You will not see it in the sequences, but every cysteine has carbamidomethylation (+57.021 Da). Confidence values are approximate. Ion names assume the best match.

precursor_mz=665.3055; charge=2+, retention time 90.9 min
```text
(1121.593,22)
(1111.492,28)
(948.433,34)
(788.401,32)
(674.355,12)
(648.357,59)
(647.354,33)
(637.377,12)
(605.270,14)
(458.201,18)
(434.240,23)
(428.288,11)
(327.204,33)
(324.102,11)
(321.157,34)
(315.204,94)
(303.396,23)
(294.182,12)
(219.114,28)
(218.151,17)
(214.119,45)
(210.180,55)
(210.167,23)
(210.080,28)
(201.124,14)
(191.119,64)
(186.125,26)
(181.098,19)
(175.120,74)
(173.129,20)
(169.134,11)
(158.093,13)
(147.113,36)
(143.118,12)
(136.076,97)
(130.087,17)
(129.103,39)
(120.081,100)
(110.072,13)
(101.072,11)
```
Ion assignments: {"120.081": "imm(F)", "136.076": "imm(Y)", "315.204": "y3", "191.119": "a2", "129.103": "y1-18", "147.113": "y1", "948.433": "y8", "788.401": "y7", "1111.492": "y9", "219.114": "b2", "130.087": "y1-17", "218.151": "y2", "201.124": "y2-17", "674.355": "y6", "428.288": "y4", "324.102": "internal YC"}
Best match: AFYCNDMLPAK [high, 99%]
Elemental formula: C59H88N14O17S2; Monoisotopic mass: 1328.5893 Da; Bond coverage: 8 of 10; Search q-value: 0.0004; Stretches of unproven order: A1-F2, D6-M7

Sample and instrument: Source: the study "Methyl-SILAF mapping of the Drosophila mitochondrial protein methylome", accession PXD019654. Source species: Drosophila melanogaster. Digestion: trypsin. The fragmentation method was HCD.